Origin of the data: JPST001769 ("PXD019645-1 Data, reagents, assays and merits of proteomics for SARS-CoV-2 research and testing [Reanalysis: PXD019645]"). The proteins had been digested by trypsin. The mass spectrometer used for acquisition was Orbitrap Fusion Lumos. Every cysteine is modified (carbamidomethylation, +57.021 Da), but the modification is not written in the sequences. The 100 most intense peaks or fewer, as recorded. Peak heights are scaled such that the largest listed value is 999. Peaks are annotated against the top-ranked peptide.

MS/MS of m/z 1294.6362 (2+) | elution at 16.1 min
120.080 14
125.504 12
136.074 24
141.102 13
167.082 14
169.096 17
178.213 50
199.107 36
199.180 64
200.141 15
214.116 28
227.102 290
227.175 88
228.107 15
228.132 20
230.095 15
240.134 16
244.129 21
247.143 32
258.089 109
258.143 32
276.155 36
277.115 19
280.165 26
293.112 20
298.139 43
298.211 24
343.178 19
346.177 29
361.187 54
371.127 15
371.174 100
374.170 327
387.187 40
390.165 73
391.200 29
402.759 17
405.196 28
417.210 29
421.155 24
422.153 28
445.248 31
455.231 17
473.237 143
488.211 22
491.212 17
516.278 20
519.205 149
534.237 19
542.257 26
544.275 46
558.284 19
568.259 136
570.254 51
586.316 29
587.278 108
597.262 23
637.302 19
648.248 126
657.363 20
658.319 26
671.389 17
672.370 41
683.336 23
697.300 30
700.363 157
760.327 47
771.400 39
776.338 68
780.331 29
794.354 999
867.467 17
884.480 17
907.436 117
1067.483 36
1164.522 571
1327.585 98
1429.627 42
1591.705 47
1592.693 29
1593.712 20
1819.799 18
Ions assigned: y2 = 276.16; y3 = 405.20; y4 = 568.26; y5 = 697.30; y6 = 794.35; y7 = 907.44; y9 = 1164.52; y10 = 1327.59; y12 = 1591.71; b2 = 227.18; b3 = 298.21; b8 = 884.48; y2-H2O = 258.14; y3-H2O = 387.19; y6-H2O = 776.34; b8-NH3 = 867.47; a2 = 199.18; int(AP-CO) = 141.10; int(AP) = 169.10; int(PE-CO) = 199.11; int(NI-CO) = 200.14; int(VN) = 214.12; int(PE) = 227.10; int(NI) = 228.13; int(PC-CO) = 230.10; int(FV) = 247.14; int(PC) = 258.09; int(EF) = 277.12; int(EY) = 293.11; int(APE) = 298.14; int(FVN) = 361.19; int(PCI) = 371.17; int(PEF) = 374.17; int(PEY) = 390.17; int(YPC) = 421.16; int(EYE) = 422.15; int(PEFV) = 473.24; int(PEYE) = 519.21; int(YPCI) = 534.24; int(PEFVN) = 587.28; int(PEYEE) = 648.25; int(PEFVNI) = 700.36; int(PCIPEY) = 760.33; immonium F = 120.08; immonium Y = 136.07; int(PE) iso1 = 228.11
Rank 1: LLAPEFVNIYTYPCIPEYEEK
Chance of being right: 0.99
Modifications: only the fixed ones; Bond coverage: 12 of 20; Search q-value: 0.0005; Measured neutral mass: 2587.258 Da